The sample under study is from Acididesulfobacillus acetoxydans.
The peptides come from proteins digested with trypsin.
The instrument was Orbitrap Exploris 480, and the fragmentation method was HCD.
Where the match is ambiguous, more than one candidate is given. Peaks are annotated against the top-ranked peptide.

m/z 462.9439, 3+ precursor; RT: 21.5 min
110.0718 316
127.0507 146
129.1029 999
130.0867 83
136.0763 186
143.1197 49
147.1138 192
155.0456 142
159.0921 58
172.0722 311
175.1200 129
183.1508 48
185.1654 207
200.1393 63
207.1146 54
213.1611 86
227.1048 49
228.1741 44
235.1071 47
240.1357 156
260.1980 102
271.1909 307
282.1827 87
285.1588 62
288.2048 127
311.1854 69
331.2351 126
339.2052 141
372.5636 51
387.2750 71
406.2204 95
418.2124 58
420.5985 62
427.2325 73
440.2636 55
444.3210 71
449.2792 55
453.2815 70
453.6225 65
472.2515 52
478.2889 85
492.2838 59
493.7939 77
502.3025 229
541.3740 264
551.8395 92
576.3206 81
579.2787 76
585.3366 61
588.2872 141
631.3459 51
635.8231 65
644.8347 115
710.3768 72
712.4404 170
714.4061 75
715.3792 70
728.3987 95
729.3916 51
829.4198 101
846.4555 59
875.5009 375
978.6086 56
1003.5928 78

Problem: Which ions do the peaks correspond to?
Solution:
129.1029  y1-H2O
875.5009  y8
172.0722  b2
271.1909  y5++
541.3740  y5
502.3025  y9++
185.1654  internal-IV-CO
147.1138  y1
136.0763  Y immonium
712.4404  y7
155.0456  b2-NH3
331.2351  y3
260.1980  y2
829.4198  b8-NH3
551.8395  y10++
282.1827  internal-PLA
213.1611  internal-IV
130.0867  y1-NH3
1003.5928  y9
493.7939  y9-NH3++
714.4061  b7-H2O
444.3210  y4
715.3792  b7-NH3
285.1588  b3
846.4555  b8
472.2515  b9++
228.1741  internal-VK

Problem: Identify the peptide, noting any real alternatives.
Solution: GNIVKYGNPLALK
Match confidence: firm
Also possible: none in contention

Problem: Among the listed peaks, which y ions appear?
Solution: y1, y2, y3, y4, y5, y7, y8, y9 and y10.